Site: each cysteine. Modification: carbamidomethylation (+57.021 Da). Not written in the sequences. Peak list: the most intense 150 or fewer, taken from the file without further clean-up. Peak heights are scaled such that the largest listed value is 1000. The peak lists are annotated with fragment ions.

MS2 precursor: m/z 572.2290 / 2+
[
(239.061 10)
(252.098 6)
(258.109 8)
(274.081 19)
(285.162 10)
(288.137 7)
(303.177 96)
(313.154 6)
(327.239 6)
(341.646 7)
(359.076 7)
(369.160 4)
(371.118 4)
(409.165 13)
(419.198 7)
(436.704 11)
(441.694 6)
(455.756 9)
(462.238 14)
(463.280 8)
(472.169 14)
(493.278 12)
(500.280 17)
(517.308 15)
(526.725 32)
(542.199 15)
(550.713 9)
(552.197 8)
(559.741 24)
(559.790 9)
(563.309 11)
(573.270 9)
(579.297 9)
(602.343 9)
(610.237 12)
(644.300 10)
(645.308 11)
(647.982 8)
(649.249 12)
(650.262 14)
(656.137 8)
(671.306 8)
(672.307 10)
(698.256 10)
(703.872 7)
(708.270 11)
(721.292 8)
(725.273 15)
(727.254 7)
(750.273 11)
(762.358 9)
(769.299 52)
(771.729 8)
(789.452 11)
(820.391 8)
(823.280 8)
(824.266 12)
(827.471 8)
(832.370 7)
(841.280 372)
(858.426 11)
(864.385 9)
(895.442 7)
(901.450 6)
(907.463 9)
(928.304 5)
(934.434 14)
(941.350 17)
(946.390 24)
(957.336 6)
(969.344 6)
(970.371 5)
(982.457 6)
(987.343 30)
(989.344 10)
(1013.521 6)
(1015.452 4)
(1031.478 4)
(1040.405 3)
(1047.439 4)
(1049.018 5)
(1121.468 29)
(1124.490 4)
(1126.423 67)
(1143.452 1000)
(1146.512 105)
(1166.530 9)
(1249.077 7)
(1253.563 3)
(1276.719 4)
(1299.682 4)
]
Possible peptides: none found
Observed mass: 1142.443 Da

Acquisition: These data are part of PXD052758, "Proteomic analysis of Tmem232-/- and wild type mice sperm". The material is from Mus musculus. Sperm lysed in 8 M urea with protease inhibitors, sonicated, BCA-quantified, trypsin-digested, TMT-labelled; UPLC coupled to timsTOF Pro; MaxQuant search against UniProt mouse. The sample: material: sperm from caudal epididymis; time: 8 weeks old; multiplexed genotypes: Tmem232 knockout and wild type. Enzyme: trypsin. MS/MS acquired on timsTOF Pro. Where isotope peaks gave a fragment's charge, it was converted to its singly charged m/z.